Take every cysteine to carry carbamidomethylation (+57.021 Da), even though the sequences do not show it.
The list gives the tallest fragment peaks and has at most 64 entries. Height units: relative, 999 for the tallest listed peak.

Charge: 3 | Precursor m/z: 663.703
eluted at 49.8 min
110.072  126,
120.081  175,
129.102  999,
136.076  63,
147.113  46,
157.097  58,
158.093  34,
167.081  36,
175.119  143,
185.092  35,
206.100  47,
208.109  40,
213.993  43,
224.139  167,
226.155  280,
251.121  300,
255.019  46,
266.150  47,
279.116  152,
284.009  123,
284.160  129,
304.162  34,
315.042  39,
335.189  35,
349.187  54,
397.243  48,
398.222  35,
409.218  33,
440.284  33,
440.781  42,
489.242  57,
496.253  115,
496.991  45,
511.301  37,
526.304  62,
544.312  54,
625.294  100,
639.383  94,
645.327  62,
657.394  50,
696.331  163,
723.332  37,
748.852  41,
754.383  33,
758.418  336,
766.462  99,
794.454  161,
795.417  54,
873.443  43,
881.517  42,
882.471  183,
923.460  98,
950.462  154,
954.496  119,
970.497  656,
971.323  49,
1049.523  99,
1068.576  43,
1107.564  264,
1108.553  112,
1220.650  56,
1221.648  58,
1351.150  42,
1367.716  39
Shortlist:
- PKPSVLFLHPDLGVGGAER, probability 0.99
PTMs: none
Elemental formula: C91H145N25O25
Calculated mass: 1988.0843 Da
Matched intensity: 41%
Cleavages seen: 11 of 18
Protein: Alpha-1,3/1,6-mannosyltransferase ALG2 (ALG2, Q9H553)
Neutral mass: 1988.087 Da
Order not fixed by the main ion series: P1-K2, P3-L6, G13-V14, G15-A17
Fragment assignments: y10 970.497; y8 758.418; b2 226.155; y11 1107.564; y17++ 882.471; Imm-F 120.081; y1 175.119; int PSV 284.160; Imm-H 110.072; y7 645.327; y12 M+1 1221.648; y5 489.242; y12 1220.650; int PSVLF 544.312; int PSVLFL 657.394; int PSVL 397.243; int PSV-H2O 266.150; y9 873.443; y13 1367.716; int LFLH 511.301; int FLH 398.222; y2 304.162; y1-NH3 158.093

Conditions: The sample is from Homo sapiens. MS/MS fragmentation: HCD.